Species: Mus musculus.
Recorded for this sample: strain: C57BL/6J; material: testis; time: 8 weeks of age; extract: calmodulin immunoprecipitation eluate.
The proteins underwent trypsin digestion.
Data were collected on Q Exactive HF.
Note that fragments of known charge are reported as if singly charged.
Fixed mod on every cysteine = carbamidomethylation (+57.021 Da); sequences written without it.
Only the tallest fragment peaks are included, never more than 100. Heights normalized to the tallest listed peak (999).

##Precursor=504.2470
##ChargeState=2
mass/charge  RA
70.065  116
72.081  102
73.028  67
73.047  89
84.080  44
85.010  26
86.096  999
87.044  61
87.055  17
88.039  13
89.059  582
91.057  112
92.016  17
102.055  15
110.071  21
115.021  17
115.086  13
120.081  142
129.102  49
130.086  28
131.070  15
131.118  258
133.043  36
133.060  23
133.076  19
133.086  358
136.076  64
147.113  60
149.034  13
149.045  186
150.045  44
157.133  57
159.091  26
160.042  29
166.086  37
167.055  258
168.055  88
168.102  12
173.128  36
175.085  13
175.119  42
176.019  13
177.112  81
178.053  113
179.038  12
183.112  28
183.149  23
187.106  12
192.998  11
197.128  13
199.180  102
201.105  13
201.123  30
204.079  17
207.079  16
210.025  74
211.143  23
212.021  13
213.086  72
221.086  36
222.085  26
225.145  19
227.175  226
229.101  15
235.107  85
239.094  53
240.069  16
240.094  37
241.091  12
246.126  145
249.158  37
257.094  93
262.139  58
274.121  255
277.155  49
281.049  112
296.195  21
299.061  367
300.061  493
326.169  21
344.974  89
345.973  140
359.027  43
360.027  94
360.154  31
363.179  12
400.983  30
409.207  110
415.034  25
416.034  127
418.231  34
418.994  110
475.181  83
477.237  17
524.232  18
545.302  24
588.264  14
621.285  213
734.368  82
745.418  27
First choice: LCLPDFDK
Confidence: very strong
Modifications: only the fixed ones | Mass error: +0.1 ppm | Bonds covered: 6 of 7
Identified fragments: 70.07 = imm(P); 84.08 = imm(K-NH3); 86.10 = imm(L/I); 88.04 = imm(D); 120.08 = imm(F); 129.10 = y1-H2O; 130.09 = y1-NH3; 133.04 = imm(C(cam)); 147.11 = y1; 246.13 = a2; 262.14 = y2; 274.12 = b2; 326.17 = internal LPD; 360.15 = internal PDF; 409.21 = y3; 475.18 = internal PDFD; 524.23 = y4; 621.29 = y5; 734.37 = y6